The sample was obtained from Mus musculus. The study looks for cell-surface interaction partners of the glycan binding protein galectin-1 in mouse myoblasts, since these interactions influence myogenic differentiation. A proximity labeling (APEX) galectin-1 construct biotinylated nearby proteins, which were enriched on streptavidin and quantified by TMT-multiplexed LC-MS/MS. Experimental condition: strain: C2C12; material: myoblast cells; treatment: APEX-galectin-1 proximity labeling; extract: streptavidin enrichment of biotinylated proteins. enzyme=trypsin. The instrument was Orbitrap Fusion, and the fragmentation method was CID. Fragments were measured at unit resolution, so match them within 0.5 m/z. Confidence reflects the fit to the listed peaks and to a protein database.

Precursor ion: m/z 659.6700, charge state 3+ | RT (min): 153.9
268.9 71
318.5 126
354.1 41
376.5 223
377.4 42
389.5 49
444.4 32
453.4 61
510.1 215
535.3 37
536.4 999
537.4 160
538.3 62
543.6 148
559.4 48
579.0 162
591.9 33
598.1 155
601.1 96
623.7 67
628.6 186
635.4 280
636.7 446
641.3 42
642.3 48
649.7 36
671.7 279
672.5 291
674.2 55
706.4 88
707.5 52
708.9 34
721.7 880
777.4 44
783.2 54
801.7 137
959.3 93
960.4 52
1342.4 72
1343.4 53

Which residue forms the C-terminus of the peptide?
K, lysine.

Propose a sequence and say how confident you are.
DAPEGGFDAVLQAAVC[+57.0215]K[+229.1629] [99%]

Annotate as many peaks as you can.
y2 at 536.4, b15²⁺ at 721.7, b13²⁺ at 636.7, y3 at 635.4, b14²⁺ at 671.7, y1 at 376.5, y7²⁺ or b6-NH3 at 510.1, y2+i at 537.4, b16²⁺ at 801.7, y3²⁺ at 318.5, b12²⁺ at 601.1, b10 at 959.3, y4 at 706.4, b14 at 1342.4, y2²⁺ at 268.9, y6²⁺ at 453.4, b7 at 674.2, y13²⁺ at 783.2, b14+i at 1343.4, b10+i at 960.4, y4+i at 707.5, y5²⁺ at 389.5, y8²⁺ at 559.4, y5 at 777.4, y1+i at 377.4, b12-H2O²⁺ at 591.9

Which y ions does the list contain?
y1, y2, y3, y4, y5, y6, y8 and y13.

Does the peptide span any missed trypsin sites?
None.